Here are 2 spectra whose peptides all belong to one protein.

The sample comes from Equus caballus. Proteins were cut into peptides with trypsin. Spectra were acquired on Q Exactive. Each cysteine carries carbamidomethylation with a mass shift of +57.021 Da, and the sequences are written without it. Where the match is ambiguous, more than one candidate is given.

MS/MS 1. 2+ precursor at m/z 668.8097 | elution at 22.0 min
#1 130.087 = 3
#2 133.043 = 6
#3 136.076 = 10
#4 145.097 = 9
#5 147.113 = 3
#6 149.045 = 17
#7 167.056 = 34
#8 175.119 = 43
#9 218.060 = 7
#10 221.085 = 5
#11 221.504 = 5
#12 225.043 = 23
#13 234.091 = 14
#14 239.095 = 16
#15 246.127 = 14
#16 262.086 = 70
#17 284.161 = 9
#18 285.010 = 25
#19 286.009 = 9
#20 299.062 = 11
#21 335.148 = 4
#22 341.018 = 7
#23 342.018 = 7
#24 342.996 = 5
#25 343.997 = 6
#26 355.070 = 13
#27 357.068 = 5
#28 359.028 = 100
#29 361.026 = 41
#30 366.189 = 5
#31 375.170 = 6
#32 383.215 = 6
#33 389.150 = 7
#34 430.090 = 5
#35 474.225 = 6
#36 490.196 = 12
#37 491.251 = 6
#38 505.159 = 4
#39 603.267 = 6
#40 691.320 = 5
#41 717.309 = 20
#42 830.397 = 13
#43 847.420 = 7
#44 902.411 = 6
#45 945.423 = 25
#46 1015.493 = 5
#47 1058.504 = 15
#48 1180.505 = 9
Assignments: b2 at 262.086, y1 at 175.119, y7-17 at 945.423, y8-17 at 1058.504, a2 at 234.091, y6-17 at 830.397, b4 at 490.196, y6 at 847.420, internal CID at 389.150, y3-17 at 474.225, y3 at 491.251, imm(C(cam)) at 133.043, b3 at 375.170, y4-17 at 603.267
Leading candidate: TCIDINECRR [very strong, 99%]

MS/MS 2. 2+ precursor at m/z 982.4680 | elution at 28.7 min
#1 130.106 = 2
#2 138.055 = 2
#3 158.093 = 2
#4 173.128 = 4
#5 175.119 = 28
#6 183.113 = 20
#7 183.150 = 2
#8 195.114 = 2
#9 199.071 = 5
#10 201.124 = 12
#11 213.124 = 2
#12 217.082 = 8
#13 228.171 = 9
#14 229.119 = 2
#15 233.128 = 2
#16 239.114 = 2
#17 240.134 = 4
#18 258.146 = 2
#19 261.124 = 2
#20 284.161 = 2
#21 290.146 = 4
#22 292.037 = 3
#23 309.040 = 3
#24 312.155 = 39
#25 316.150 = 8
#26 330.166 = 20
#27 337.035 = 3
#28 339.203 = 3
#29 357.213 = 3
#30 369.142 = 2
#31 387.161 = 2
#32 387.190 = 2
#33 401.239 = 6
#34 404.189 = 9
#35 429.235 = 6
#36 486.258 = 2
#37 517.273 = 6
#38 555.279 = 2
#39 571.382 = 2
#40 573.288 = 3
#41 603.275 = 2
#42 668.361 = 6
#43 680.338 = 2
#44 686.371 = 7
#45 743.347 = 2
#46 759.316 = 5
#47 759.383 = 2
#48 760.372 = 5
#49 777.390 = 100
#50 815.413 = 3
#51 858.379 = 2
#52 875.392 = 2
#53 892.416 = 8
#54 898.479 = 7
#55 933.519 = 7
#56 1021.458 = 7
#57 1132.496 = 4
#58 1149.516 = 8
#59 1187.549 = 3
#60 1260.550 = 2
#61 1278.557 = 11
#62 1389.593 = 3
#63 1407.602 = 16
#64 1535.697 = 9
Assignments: y6 at 777.390, b3-18 at 312.155, y1 at 175.119, b2-18 at 183.113, b3 at 330.166, y11 at 1407.602, b2 at 201.124, y10 at 1278.557, y12 at 1535.697, internal VK at 228.171, y3 at 404.189, internal SEV at 316.150, internal SE at 217.082, y7 at 892.416, y9 at 1149.516, b6 at 686.371, y8 at 1021.458, a4 at 401.239, b4 at 429.235, b6-18 at 668.361, y4 at 517.273, internal SE-18 at 199.071, y9-17 at 1132.496, internal KE-18 at 240.134, a2 at 173.128, y2 at 290.146, b7 at 815.413, b10 at 1187.549, y11-18 at 1389.593, internal EVK at 357.213, internal EVK-18 at 339.203, y3-17 at 387.161, y5 at 680.338, y1-17 at 158.093, internal EV at 229.119, internal PY at 261.124, y6-18 at 759.383, y10-18 at 1260.550, internal KEE at 387.190, internal PY-28 at 233.128, internal EVKE at 486.258, y7-17 at 875.392, internal KE at 258.146, internal PYLND at 603.275
Leading candidate: ISEVKEEQEDPYLNDR [very strong, 99%]

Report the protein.
Fibulin-1 (FBLN1, A0A3Q2GXX5).

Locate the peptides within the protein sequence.
ISEVKEEQEDPYLNDR (166-181), TCIDINECRR (398-407).

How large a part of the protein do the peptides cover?
A total of 26 of 705 residues (4%).